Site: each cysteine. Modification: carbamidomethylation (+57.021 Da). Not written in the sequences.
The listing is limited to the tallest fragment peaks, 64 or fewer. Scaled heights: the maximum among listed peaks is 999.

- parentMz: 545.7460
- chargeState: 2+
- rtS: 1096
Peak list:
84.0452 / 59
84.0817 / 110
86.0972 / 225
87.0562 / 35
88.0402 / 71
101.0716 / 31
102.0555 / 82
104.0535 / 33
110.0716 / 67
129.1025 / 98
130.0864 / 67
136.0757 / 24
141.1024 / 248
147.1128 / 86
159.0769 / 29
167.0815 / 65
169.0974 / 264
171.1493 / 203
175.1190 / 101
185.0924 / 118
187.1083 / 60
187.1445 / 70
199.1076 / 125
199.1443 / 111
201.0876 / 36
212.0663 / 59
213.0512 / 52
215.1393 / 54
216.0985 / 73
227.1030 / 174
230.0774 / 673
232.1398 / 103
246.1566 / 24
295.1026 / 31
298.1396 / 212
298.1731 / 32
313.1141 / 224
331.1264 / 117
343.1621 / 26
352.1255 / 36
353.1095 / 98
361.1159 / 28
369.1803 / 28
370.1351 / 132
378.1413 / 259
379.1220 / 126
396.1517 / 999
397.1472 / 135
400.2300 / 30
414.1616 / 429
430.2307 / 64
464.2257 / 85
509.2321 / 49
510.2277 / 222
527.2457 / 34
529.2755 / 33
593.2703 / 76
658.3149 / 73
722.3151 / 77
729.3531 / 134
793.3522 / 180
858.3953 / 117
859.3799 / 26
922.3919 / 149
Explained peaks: {"175.1190": "y1+ +R", "246.1566": "y2+ +A", "464.2257": "y4+ +AM[Oxidation]", "593.2703": "y5+ +E", "722.3151": "y6+ +E", "793.3522": "y7+ +A", "922.3919": "y8+ +E", "510.2277": "y9++ +P", "169.0974": "b2+ +AP", "298.1396": "b3+ +E", "369.1803": "b4+ +A", "400.2300": "y4-CH4SO+", "529.2755": "y5-CH4SO+", "658.3149": "y6-CH4SO+", "729.3531": "y7-CH4SO+", "858.3953": "y8-CH4SO+", "141.1024": "a2+", "84.0452": "imm. E-H2O", "102.0555": "imm. E", "104.0535": "imm. M"}
Proposed sequence: APEAEEAM[Oxidation]AR
P(correct): 99%
Chemical formula: C43H71N13O18S
Calculated monoisotopic mass: 1089.4761 Da
Mass error: +1.3 ppm
Matched intensity: 28%
Cleavages seen: 8 of 9
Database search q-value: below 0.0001
Stretches of unproven order: A7-M8

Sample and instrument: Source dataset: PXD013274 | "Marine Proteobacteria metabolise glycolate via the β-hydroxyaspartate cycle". Species of origin: Paracoccus denitrificans PD1222. Sample conditions: strain: PD1222; material: cells; time: mid-exponential phase; extract: SDS lysate, tryptic peptides (SP3). Digest: trypsin. MS/MS acquired on Q Exactive.